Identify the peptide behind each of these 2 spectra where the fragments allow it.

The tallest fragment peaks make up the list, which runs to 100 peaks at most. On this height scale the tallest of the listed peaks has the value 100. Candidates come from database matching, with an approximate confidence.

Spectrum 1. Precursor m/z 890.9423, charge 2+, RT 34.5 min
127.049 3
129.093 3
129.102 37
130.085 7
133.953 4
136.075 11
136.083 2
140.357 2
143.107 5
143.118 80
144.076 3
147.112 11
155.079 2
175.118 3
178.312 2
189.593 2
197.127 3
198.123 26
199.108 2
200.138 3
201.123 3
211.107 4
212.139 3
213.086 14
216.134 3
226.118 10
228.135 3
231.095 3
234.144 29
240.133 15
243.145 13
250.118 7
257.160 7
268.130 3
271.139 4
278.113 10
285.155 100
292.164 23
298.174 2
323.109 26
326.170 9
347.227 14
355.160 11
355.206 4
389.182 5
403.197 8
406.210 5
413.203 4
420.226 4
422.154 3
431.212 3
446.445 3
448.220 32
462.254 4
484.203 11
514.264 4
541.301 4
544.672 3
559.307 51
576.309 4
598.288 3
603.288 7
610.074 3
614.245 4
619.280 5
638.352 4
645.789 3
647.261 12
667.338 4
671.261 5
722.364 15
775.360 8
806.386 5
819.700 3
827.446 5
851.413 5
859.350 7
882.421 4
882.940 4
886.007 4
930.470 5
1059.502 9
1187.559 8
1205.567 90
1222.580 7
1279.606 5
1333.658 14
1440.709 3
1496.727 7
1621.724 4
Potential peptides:
1. [Carbamidomethyl]-LNYKPQEEYPDLSK | 65%
Neutral mass: 1779.870 Da
Ions assigned:
129.102,y1-H2O
130.085,y1-NH3
136.075,imm(Y)
143.118,a1
147.112,y1
198.123,int(PQ-CO)
201.123,int(LS)
213.086,int(PD)
216.134,y2-H2O
226.118,int(PQ)
234.144,y2
250.118,int(NY-CO)
257.160,a2
268.130,b2-NH3
278.113,int(NY)
285.155,b2
292.164,int(YK)
326.170,int(PDL)
347.227,y3
355.160,int(PQE)
406.210,int(NYK)
413.203,int(PDLS)
420.226,a3
422.154,int(EEY)
448.220,b3
462.254,y4
484.203,int(PQEE)
541.301,y5-H2O
559.307,y5
576.309,b4
603.288,y10^2
667.338,y11^2
722.364,y6
851.413,y7
882.421,p-NH3^2
930.470,b7
1059.502,b8
1187.559,y10-H2O
1205.567,y10
1222.580,b9
1333.658,y11
1496.727,y12

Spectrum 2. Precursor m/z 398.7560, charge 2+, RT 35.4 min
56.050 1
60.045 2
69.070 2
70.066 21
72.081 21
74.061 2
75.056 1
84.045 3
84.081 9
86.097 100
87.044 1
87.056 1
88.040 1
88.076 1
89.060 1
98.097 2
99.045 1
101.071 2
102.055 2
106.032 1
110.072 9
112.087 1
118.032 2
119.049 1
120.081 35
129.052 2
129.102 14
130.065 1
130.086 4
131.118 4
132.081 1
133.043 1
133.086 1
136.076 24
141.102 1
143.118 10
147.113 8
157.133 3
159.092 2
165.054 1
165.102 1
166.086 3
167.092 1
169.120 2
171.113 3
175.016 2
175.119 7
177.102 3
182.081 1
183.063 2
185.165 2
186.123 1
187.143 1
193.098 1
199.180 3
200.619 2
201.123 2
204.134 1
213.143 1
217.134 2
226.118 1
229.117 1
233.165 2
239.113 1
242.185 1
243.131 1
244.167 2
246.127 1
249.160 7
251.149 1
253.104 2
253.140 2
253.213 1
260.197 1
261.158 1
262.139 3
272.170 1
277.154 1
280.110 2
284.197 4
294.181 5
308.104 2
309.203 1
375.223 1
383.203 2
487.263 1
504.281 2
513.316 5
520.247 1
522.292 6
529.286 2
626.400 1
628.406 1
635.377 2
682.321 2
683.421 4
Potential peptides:
1. LGILPGAR | 60%
Neutral mass: 795.497 Da
Ions assigned:
70.066,imm(P)
86.097,imm(L/I)
112.087,imm(R-NH3)
143.118,a2
171.113,b2
175.119,y1
200.619,y4^2
226.118,int(PGA)
284.197,b3
383.203,y4-NH3
513.316,y5
626.400,y6
683.421,y7

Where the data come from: The sample: material: liver. For digestion, trypsin was used. Method used for fragmentation: HCD.